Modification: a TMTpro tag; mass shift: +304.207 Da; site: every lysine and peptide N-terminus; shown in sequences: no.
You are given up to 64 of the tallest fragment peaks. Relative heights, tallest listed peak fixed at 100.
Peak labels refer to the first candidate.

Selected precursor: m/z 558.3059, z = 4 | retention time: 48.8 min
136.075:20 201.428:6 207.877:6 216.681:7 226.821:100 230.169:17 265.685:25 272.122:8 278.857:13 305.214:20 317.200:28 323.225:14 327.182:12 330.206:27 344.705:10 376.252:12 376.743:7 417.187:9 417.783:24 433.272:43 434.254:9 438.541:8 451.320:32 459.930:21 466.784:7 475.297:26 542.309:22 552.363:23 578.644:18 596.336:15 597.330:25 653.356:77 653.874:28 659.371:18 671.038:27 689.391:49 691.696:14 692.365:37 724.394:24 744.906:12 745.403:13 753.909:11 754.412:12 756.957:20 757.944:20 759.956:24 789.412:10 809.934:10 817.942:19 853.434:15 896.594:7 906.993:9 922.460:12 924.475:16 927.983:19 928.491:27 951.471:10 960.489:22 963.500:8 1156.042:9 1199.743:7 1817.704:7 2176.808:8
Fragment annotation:
417.783: y4^2
278.857: y4^3
475.297: y5^2
317.200: y5^3
597.330: y7^2
653.874: y8^2
689.391: y9^2
459.930: y9^3
753.909: y10^2
817.942: y12^2
927.983: y14^2
376.252: b1
433.272: b2
596.336: b3
653.356: b4
724.394: b5
853.434: b6
924.475: b7
466.784: y5-NH3^2
744.906: y10-H2O^2
745.403: y10-NH3^2
272.122: int AEA
136.075: immonium Y
305.214: whole tag
754.412: y10^2 isotope
928.491: y14^2 isotope
Proposed peptides:
1) AGYGAEAIEDDAKRR (99%)
Mods: only the fixed ones | Molecular formula: C83[13C]14H158N24[15N]4O31 | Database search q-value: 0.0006 | Neutral mass: 2229.194 Da | Order taken from the database: E9-D10, A12-R15

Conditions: Cleaved with trypsin. Spectra from Orbitrap Fusion Lumos.